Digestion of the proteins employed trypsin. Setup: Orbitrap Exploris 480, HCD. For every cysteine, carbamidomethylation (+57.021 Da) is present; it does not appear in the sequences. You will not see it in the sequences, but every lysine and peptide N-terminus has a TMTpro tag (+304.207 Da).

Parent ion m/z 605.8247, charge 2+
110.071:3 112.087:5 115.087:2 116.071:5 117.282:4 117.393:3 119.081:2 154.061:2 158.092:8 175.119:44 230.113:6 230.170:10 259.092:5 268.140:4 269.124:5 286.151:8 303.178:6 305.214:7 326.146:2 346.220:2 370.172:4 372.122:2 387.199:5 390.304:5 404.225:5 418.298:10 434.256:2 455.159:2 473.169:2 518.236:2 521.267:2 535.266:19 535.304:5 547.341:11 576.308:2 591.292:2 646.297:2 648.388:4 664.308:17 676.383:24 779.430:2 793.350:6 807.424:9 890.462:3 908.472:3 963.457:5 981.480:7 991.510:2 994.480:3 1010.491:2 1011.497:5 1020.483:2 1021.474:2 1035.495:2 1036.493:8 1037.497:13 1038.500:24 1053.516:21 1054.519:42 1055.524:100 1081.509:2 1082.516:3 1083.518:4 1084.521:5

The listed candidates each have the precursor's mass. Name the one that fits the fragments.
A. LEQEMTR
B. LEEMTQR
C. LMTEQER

Answer: B

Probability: 0.99
Interpreted peaks:
- Imm-R-NH3, 112.09
- y1-NH3, 158.09
- y1, 175.12
- y2-NH3, 286.15
- y2, 303.18
- intact tag, 305.21
- y3-NH3, 387.20
- a1, 390.30
- y3, 404.23
- b1, 418.30
- y4-NH3, 518.24
- y4, 535.27
- b2, 547.34
- y5-H2O, 646.30
- a3, 648.39
- y5, 664.31
- b3, 676.38
- a4, 779.43
- y6, 793.35
- b4, 807.42
- b5-H2O, 890.46
- b5, 908.47